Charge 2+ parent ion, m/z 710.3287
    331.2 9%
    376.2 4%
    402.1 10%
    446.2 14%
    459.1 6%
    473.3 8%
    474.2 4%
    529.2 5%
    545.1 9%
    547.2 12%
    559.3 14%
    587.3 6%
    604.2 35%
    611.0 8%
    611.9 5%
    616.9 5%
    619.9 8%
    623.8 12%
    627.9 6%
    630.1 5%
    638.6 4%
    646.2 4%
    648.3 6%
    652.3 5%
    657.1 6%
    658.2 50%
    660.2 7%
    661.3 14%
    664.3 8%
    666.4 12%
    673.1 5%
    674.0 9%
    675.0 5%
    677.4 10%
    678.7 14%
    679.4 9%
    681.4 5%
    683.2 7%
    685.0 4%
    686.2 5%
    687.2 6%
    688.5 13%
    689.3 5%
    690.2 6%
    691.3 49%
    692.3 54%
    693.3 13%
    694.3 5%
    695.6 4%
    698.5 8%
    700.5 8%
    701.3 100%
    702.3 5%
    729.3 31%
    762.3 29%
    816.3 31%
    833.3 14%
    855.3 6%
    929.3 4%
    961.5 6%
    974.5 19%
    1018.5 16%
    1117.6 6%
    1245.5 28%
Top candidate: (+42.01)-MEVGQAASGTDGVR - near certain
Monoisotopic mass: 1418.6460 Da | Mass error: -2.2 ppm | Explained intensity: 60% | Protein: Sarcoplasmic/endoplasmic reticulum calcium ATPase regulator ARLN (Arln, Q498U0) | Taxon: Rattus norvegicus | Order not fixed by the main ion series: G12-V13
Peaks accounted for: parent-H2O++ 701.3, b6 658.2, y7 691.3, y6 604.2, b7 729.3, b8 816.3, y8 762.3, b13 1245.5, b10 974.5, y11 1018.5, y12++ or a5 559.3, y9 833.3, y4 446.2, y5 547.2, y13++ 623.8, b3 402.1, y3 331.2, b9-H2O 855.3, b4 459.1, y12 1117.6, y10 961.5, y5-H2O 529.2

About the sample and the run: Taxon: Rattus norvegicus. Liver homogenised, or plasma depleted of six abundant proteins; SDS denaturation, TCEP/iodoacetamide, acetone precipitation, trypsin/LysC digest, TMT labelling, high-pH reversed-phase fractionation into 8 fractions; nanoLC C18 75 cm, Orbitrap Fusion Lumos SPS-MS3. Conditions of this sample: strain: Han Wistar (RjHan:WI); time: 12 weeks on diet; diet: CDAA and CSAA animals mixed in one TMT plex. Protease used: trypsin. Acquired on Orbitrap Fusion Lumos with CID. Fragments were measured at unit resolution, so match them within 0.5 m/z.